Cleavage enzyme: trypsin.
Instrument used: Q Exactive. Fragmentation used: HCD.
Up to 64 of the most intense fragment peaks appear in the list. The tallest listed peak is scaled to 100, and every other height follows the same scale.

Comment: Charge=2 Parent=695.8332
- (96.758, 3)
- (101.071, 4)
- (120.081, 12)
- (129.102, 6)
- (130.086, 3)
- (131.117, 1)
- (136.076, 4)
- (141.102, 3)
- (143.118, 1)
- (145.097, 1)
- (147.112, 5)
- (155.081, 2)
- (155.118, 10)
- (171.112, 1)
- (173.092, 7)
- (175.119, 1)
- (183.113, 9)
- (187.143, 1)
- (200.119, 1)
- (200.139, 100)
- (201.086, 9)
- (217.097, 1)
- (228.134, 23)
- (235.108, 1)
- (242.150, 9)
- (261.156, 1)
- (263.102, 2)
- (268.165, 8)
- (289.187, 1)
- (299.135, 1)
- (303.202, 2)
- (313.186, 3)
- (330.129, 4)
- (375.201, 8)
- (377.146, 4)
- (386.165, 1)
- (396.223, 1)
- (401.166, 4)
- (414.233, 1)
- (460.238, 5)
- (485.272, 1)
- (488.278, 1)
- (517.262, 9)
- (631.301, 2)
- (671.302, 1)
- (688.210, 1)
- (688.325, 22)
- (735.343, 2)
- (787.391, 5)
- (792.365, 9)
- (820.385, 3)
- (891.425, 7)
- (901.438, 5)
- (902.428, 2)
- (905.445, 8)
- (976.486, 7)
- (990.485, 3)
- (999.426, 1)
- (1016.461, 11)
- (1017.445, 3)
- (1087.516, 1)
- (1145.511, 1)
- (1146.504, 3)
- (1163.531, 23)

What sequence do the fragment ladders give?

Neutral mass 1389.652 Da (precursor m/z 695.8332, 2+).

Beginning at water plus a proton (19.018), read the y ions from the C-terminus:
y1 147.112: +128.094 = K
y? 460.238: +313.126 = unidentified residues
y? 517.262: +57.024 = G
y? 631.301: +114.039 = N
y? 688.325: +57.024 = G
y? 787.391: +99.066 = V
y? 901.438: +114.047 = N
y? 1016.461: +115.023 = D
y? 1163.531: +147.070 = F
MH+ minus the last y ion: 227.13 = a gap that may be A + R, or L/I + N, or Q + V (this step gives no order)

b ladder from the N-terminus, baseline proton = 1.007:
b2 228.134: +227.127 = a gap that may be A + R, or L/I + N, or Q + V (this step gives no order)
b3 375.201: +147.067 = F

That gives {227.127}FDNVGNG{313.126}K; these steps do not settle the rest.

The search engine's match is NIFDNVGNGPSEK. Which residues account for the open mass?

227.127: NI, 227.127 by calculation
313.126: PSE, 313.127 by calculation
The peptide's calculated mass is 1389.652 Da.

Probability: 99%
Identified fragments: 120.081 is imm. F | 129.102 is y1-H2O+ | 130.086 is y1-NH3+ | 147.112 is y1+ | 155.081 is GP internal | 200.139 is a2+ | 228.134 is b2+ | 235.108 is FD-CO internal | 263.102 is FD internal | 375.201 is b3+ | 377.146 is FDN internal | 386.165 is DNVG internal | 460.238 is y4+ | 517.262 is y5+ | 631.301 is y6+ | 671.302 is y7-NH3+ | 688.325 is y7+ | 787.391 is y8+ | 901.438 is y9+ | 999.426 is y10-NH3+ | 1016.461 is y10+ | 1145.511 is y11-H2O+ | 1146.504 is y11-NH3+ | 1163.531 is y11+
Probable second peptide in the scan: ATLQALGSC[Carbamidomethyl]LNNK/2 at m/z 695.36, with 173.092 is b2+ | 261.156 is y2+ | 414.233 is b4+ | 485.272 is b5+ | 488.278 is y4+ | 735.343 is y6+ | 792.365 is y7+ | 905.445 is y8+ | 976.486 is y9+